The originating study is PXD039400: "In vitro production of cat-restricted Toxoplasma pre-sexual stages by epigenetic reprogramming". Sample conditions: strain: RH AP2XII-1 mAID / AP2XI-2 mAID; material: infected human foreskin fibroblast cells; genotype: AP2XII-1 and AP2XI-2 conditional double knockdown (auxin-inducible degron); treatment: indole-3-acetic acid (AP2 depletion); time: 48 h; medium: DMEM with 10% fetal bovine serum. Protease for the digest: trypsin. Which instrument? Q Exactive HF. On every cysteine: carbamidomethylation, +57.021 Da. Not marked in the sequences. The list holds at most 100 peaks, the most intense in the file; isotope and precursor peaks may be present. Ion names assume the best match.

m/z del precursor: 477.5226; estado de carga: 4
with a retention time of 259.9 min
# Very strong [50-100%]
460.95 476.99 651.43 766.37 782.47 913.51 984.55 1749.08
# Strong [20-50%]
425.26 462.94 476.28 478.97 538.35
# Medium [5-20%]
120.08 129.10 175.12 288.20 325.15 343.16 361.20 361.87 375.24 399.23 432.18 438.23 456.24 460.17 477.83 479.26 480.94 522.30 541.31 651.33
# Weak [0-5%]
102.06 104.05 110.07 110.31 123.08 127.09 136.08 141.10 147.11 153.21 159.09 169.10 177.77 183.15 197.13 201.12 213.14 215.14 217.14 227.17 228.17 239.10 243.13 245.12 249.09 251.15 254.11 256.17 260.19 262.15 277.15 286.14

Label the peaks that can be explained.
y(1) at 175.12, y(2) at 288.20, y(3) at 425.26, y(3)^2 at 213.14, y(4) at 538.35, y(5) at 651.43, y(6) at 782.47, y(7) at 913.51, y(8) at 984.55, y(9)^2 at 541.31, y(9)^3 at 361.20, b(2) at 228.17, int. PA-28 at 141.10, int. PA at 169.10, int. EL-28 at 215.14, int. LL at 227.17, int. EL at 243.13, int. LH at 251.15, Imm-E at 102.06, Imm-M at 104.05, Imm-H at 110.07

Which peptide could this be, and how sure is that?
#1 VKELLENPAMMLLHLR, near certain, 99%

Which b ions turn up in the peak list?
b2.